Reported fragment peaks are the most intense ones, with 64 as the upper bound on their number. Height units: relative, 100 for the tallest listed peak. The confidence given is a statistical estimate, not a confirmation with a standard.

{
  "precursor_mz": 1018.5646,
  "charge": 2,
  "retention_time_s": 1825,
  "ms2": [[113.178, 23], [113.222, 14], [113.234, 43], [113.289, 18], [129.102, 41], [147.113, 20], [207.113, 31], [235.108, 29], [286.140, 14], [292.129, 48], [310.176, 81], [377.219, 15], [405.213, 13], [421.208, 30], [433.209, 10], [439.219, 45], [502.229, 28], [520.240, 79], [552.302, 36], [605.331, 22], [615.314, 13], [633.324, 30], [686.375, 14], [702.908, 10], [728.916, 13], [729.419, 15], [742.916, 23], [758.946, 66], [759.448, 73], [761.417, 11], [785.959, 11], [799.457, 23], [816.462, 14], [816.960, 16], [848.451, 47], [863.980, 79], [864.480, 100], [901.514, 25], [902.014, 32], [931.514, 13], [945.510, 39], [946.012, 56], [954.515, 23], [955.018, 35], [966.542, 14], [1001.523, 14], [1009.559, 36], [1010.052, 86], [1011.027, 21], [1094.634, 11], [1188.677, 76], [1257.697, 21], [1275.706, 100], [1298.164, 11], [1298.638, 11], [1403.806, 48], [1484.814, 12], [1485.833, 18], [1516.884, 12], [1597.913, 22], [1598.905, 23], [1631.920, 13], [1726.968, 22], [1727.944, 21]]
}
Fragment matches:
y1 +K: 147.113
y2 +Y: 310.176
y3 +E: 439.219
y4 +I: 552.302
y10: 1188.677
y11 +S: 1275.706
y12 +K: 1403.806
y13 +I: 1516.884
y13++: 758.946
y14 +D: 1631.920
y14++: 816.462
y16++ +GL: 901.514
b2 +SF: 235.108
b3 +G: 292.129
b4 +L: 405.213
b5 +D: 520.240
b6 +I: 633.324
b7 +K: 761.417
b8 +S: 848.451
b9 +P: 945.510
b12 +GRV: 1257.697
b13++ +N: 686.375
b14 +I: 1484.814
b14++: 742.916
b15 +I: 1597.913
b15++: 799.457
b16++ +E: 863.980
y1-H2O: 129.102
y3-H2O: 421.208
y15-NH3++: 864.480
y17-NH3++: 966.542
b5-H2O: 502.229
b6-H2O: 615.314
a2: 207.113
a4: 377.219
a6: 605.331
precursor-H2O++: 1009.559
precursor-NH3++: 1010.052
GLD internal: 286.140
FGLD internal: 433.209
y13++ isotope: 759.448
y14++ isotope: 816.960
y16++ isotope: 902.014
b15 isotope: 1598.905
Rank 1: SFGLDIKSPGRVNIIEYK (prob. 99%)
Modifications: none; Elemental formula: C93H150N24O27; Mass error: +2.2 ppm; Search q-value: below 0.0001; Protein's organism: Akkermansia muciniphila; Measured neutral mass: 2035.115 Da; Order not shown by the fragments: S1-F2, G10-V12

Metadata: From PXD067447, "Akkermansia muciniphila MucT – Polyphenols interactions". The sample under study is from Akkermansia muciniphila ATCC BAA-835. Sample conditions: strain: MucT (ATCC BAA-835); material: cells; medium: basal medium; treatment: vehicle control; time: 12 h. The proteins had been digested by trypsin. Instrument used: Orbitrap Exploris 480. Fragmentation used: HCD.